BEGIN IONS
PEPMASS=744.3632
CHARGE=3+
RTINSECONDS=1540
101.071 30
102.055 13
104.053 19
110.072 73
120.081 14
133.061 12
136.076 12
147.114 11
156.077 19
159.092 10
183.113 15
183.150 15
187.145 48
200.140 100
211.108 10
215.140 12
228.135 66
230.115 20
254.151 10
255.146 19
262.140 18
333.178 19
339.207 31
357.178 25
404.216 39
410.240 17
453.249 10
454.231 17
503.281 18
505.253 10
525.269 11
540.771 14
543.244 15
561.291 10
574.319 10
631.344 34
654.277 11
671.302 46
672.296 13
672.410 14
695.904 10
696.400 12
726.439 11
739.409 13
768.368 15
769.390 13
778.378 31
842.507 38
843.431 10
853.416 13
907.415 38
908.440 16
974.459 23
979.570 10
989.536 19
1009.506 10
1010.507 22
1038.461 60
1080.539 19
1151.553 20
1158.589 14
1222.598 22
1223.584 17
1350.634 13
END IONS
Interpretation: NLEADQPLQAIMEM(+15.99)GAVAADK
Estimated confidence: 99%
Molecular formula: C93H155N25O34S2
Theoretical neutral mass: 2230.0610 Da
Mass error: +3.0 ppm
Intensity explained: 56%
Bonds covered: 17 of 20
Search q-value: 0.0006
Protein match: BAG family molecular chaperone regulator 3 (BAG3, O95817)
Location: 514-534
Measured neutral mass: 2230.068 Da
Specificity: one end was not made by the enzyme
Stretches of unproven order: N1-L2, A4-D5, P7-L8
Identified fragments: {"imm. Q": 101.071, "imm. E": 102.055, "imm. M": 104.053, "y1": 147.114, "a2": 200.140, "b2-NH3": 211.108, "b2": 228.135, "y2": 262.140, "y3": 333.178, "b3": 357.178, "y4": 404.216, "internal PLQA": 410.240, "internal DQPL": 454.231, "y5": 503.281, "b5": 543.244, "y6": 574.319, "y7": 631.344, "b6-NH3": 654.277, "b6": 671.302, "y8": 778.378, "y9": 907.415, "y10-CH4SO": 974.459, "b9": 1009.506, "y10": 1038.461, "b10": 1080.539, "y11": 1151.553, "y12-CH4SO": 1158.589, "y12": 1222.598, "y13": 1350.634}

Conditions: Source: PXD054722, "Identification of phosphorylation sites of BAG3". In terms of species, the sample is from Homo sapiens. Recorded for this sample: strain: HEK293; material: cells; genotype: BAG3-FLAG + empty Myc vector; extract: anti-FLAG immunoprecipitate, BAG3 gel band, trypsin digest. The digest was prepared with trypsin. MS/MS on Q Exactive, fragmentation by HCD.